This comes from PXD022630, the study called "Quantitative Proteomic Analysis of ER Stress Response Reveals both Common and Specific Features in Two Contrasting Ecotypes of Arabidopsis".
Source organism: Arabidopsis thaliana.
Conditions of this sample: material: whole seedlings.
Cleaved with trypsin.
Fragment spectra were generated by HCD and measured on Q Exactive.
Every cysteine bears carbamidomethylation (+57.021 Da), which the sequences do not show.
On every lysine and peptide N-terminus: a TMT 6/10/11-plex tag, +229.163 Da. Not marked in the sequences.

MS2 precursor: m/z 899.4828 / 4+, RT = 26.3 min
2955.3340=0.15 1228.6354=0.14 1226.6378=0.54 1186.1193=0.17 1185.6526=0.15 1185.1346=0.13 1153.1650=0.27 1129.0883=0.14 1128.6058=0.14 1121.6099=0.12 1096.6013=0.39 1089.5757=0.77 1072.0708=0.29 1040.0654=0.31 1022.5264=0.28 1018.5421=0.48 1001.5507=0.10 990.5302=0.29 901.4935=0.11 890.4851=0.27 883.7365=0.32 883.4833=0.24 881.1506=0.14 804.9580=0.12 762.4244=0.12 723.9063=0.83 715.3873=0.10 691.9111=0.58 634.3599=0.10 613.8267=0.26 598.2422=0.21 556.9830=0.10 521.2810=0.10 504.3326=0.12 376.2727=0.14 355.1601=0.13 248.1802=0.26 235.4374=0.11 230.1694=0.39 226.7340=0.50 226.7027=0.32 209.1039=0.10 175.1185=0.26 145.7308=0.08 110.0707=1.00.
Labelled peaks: Imm-H 110.0707 | y1 175.1185 | internal HA 209.1039 | cleaved tag 230.1694 | internal PEQ 355.1601 | y4 521.2810 | internal PEQEN 598.2422 | y10^2+ 613.8267 | y5 634.3599 | b9-NH3^2+ 715.3873 | b9^2+ 723.9063 | y6 762.4244 | precursor-CH4SO^4+ 883.4833 | precursor-CH4SO^4+ 13C 883.7365 | y7 890.4851 | y8 1018.5421 | b14^2+ 1022.5264 | b15^2+ 1072.0708 | b16^2+ 1128.6058 | b17^2+ 1185.1346 | b17^2+ 13C 1185.6526 | y10 1226.6378
Match: ANQGTM[+15.9949]LQKPEQENVLLHAQQQIAFQR 0.90
Mods: oxidation on M6
Elemental formula: C150[13C]8H258N44[15N]2O47S
Precursor error: -3.4 ppm
Matched intensity: 54%
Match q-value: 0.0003